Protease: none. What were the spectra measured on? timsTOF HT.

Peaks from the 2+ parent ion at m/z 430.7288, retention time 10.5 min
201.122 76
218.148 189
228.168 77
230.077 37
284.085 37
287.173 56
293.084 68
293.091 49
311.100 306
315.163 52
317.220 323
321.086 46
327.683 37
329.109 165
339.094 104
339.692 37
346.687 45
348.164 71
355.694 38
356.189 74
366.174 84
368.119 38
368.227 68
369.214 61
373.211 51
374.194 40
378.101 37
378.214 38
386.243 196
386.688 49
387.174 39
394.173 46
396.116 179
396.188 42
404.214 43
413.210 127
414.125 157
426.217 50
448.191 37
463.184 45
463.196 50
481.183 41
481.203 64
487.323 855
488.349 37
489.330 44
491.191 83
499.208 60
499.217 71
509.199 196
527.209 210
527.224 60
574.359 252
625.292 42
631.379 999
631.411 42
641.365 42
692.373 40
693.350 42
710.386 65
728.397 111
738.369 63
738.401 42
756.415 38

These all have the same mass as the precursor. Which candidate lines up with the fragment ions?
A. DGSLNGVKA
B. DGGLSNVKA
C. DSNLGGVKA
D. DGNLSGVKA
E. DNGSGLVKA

(E)
In terms of matched b and y ions, the counts are 3 for A, 5 for B, 3 for C, 4 for D and 7 for E.

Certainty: 0.99
Assigned peaks: 218.15 is y2, 317.22 is y3, 487.32 is y5, 574.36 is y6, 631.38 is y7, 373.21 is y8²⁺, 230.08 is b2, 201.12 is y2-NH3, 728.40 is y8-NH3, 414.13 is b5-NH3, 527.21 is b6-NH3, 625.29 is b7-H2O